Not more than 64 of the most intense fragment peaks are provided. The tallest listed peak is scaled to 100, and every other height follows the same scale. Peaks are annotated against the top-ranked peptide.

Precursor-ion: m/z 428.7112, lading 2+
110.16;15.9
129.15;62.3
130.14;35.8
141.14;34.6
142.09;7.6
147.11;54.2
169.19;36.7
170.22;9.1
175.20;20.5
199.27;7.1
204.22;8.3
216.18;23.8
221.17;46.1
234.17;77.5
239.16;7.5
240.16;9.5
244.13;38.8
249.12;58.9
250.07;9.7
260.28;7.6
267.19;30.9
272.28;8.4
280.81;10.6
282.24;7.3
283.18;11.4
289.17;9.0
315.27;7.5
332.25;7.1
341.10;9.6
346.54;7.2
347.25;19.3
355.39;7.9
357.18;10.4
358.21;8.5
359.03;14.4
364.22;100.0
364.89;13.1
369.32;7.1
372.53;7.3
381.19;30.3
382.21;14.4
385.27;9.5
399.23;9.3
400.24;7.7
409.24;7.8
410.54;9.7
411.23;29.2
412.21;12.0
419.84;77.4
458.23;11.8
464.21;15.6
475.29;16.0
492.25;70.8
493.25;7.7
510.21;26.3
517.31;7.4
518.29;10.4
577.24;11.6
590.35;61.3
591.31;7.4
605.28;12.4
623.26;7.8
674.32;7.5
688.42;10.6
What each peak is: 147.11 y1 +K | 234.17 y2 +S | 347.25 y3 +I | 475.29 y4 +Q | 590.35 y5 +D | 267.19 b2 +EH | 510.21 b4 +DQ | 623.26 b5 +I | 129.15 y1-H2O | 216.18 y2-H2O | 458.23 y4-NH3 | 249.12 b2-H2O | 492.25 b4-H2O | 605.28 b5-H2O | 239.16 a2 | 364.22 y6^2 or b3-H2O | 419.84 parent-H2O^2 | 110.16 Imm-H | 591.31 y5 iso1
Ranked matches: {"EHDQISK": 0.99}
Formula: C35H57N11O14
Theoretical neutral mass: 855.4086 Da
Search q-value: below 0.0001
From protein: thymidylate synthase (SPN3US_0229, G5DEX2)
Location: 137-143
Taxon: Salmonella phage

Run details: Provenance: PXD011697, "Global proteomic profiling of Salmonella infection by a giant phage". Derived from Salmonella phage SPN3US. Experimental condition: material: cells; medium: M9CA medium with glucose. Protein digestion was performed with trypsin. Acquisition was done on Orbitrap Fusion Lumos. Fragment tolerance: 0.5 m/z.